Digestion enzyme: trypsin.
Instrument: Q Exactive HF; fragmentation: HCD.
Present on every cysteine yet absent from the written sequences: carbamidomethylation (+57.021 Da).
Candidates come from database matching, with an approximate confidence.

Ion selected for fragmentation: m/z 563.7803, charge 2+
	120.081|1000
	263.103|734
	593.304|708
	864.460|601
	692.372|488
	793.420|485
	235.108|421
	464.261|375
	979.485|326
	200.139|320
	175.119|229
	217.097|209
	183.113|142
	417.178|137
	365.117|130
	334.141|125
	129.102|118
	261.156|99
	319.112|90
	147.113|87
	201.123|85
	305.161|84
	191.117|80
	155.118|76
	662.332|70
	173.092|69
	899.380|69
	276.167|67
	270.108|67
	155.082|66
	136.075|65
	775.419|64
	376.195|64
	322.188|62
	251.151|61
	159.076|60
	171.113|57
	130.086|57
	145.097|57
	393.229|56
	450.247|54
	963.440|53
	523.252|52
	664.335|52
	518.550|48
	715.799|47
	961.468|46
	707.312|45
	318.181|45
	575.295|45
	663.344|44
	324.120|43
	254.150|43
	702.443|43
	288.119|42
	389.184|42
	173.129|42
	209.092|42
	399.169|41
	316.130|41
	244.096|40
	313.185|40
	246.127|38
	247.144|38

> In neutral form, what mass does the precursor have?
By the relation M = (m/z − 1.00728) × 2, M is 1125.546 Da.

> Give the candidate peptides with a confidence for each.
1) FDATVEAAFR 0.99

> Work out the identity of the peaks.
175.12 is y1 | 322.19 is y2 | 393.23 is y3 | 464.26 is y4 | 593.30 is y5 | 692.37 is y6 | 793.42 is y7 | 864.46 is y8 | 979.49 is y9 | 263.10 is b2 | 334.14 is b3 | 305.16 is y2-NH3 | 376.20 is y3-NH3 | 575.30 is y5-H2O | 775.42 is y7-H2O | 961.47 is y9-H2O | 316.13 is b3-H2O | 417.18 is b4-H2O | 235.11 is a2 | 145.10 is AT-CO internal | 155.08 is AT-H2O internal | 173.09 is AT internal | 173.13 is TV-CO internal | 183.11 is TV-H2O internal | 201.12 is TV internal | 270.11 is DAT-H2O internal | 288.12 is DAT internal | 120.08 is immonium F

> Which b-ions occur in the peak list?
b2 and b3.

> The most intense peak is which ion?
m/z 120.081 is due to immonium F, that is, the immonium ion of phenylalanine.

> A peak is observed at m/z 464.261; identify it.
m/z 464.261 is identified as y4, representing the last 4 residues (AAFR), charge 1+.